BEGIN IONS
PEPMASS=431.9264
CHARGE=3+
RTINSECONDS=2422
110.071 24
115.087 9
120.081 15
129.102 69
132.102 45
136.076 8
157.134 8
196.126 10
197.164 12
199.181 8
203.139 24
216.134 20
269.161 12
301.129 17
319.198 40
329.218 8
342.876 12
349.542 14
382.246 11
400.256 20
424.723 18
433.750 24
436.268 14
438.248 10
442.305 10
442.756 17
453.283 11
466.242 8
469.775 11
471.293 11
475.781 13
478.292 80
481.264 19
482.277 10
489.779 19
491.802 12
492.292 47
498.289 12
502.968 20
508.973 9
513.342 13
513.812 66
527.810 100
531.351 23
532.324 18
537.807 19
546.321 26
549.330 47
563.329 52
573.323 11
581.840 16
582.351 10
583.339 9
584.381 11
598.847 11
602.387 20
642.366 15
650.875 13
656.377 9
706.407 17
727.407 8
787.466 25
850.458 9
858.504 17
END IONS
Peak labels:
  110.071 H immonium
  132.102 y1+
  203.139 y2+
  424.723 b8-NH3++
  436.268 b4+
  481.264 b9-NH3++
  489.779 b9++
  498.289 y9++
  537.807 b10-NH3++
  546.321 b10++
  573.323 b11-NH3++
  581.840 b11++
  583.339 y11++
  787.466 y7+
  858.504 y8+
Top hit: KLGHASDRIIAL [firm]
Mods: none | Formula: C57H100N18O16 | Monoisotopic mass: 1292.7565 Da | Error: +0.7 ppm | Bond coverage: 7 of 11 | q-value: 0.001 | From protein: Transketolase (TKT, P29401) | Precursor neutral mass: 1292.757 Da | Residues whose order the peaks leave open: L2-G3, S6-I9

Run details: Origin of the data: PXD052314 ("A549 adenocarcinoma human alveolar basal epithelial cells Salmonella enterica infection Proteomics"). The study covers Escherichia coli and Homo sapiens. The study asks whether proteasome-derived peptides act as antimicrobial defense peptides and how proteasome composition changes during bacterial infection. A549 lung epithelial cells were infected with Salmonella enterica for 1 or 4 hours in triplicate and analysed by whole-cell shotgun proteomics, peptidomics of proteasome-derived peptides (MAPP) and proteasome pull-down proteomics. The sample: strain: A549; material: cells. There was no protease digestion in this experiment. Which instrument and fragmentation? Orbitrap Exploris 480 and HCD.